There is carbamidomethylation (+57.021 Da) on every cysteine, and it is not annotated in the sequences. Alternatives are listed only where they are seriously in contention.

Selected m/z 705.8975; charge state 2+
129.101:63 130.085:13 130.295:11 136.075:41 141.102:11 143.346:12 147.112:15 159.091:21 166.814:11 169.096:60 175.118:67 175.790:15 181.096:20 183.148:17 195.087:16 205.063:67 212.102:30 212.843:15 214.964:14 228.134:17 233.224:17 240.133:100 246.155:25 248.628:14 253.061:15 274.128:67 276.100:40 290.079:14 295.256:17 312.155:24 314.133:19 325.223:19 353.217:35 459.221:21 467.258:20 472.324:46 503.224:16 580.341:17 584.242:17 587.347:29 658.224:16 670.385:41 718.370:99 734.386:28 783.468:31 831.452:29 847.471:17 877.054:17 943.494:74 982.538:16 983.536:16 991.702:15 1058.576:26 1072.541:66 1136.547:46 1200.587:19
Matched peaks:
| m/z | ion |
|---|---|
| 240.133 | b3 |
| 718.370 | y8 |
| 129.101 | y1-H2O |
| 169.096 | b2 |
| 353.217 | b4 |
| 831.452 | y9 |
| 1058.576 | y11 |
| 467.258 | b5 |
| 325.223 | a4 |
| 580.341 | b6 |
| 147.112 | y1 |
| 130.085 | y1-NH3 |
| 141.102 | a2 |
Candidates: {"(+26)-AAAINIIPSSTGAAK": 0.85, "something unlisted": 0.15}
Modifications: an acetaldehyde adduct on the N-terminus
Monoisotopic mass: 1409.7878 Da
Matched intensity: 30%
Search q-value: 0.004
Species: Flavobacterium johnsoniae
Neutral mass: 1409.780 Da

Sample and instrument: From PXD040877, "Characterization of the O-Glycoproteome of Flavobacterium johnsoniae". Material from Flavobacterium johnsoniae UW101 was analysed. The study characterises the O-glycoproteome of the gliding Bacteroidota bacterium Flavobacterium johnsoniae, identifying glycosylation sites and the major glycan structure. Cells were fractionated into membrane (cell envelope), soluble and culture fluid fractions. Each fraction was separated by SDS-PAGE into 12 bands and analysed. Experimental condition: strain: UW101; material: soluble fraction; extract: SDS-PAGE gel bands, trypsin digest. Proteins were proteolysed with trypsin. Analysis was carried out on Orbitrap Fusion Lumos.